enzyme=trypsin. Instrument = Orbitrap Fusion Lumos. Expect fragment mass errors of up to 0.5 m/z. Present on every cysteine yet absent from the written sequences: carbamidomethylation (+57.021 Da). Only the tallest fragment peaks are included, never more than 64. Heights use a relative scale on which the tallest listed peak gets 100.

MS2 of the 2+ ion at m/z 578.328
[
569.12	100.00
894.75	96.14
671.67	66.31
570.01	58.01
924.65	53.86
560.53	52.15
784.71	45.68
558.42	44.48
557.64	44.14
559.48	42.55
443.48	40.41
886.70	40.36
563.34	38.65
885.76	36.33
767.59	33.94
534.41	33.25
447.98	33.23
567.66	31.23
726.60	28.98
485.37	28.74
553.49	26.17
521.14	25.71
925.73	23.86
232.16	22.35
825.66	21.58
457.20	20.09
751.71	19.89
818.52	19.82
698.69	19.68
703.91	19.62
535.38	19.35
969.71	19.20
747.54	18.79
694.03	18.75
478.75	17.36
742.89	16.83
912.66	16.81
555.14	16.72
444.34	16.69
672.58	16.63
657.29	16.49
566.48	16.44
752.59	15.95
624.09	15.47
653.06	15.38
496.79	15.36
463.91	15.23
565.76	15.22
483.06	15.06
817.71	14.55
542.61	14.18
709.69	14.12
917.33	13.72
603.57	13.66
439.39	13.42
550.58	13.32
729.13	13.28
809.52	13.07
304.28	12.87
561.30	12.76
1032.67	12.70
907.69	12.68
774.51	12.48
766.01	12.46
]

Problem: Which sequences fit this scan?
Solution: {"DGAQILQVVGR": "99%"}

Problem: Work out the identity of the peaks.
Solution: y2+ (232.16) | b5+ (485.37) | y10++ (521.14) | y5+ (558.42) | precursor-H2O++ (569.12) | y6+ (671.67) | y6+ 13C (672.58) | b7+ (726.60) | y7+ (784.71) | b8+ (825.66) | b9-NH3+ (907.69) | y8+ (912.66) | b9+ (924.65) | b9+ 13C (925.73)

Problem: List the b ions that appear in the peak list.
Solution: b5, b7, b8 and b9.

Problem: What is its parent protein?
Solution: Glycoside hydrolase family 71 protein (SELMODRAFT_73523, D8QMT1), residues 393 to 403.

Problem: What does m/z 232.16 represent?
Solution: m/z 232.16 = y2+; the last 2 residues (GR), charge 1+.

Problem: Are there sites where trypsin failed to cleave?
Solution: No site was missed.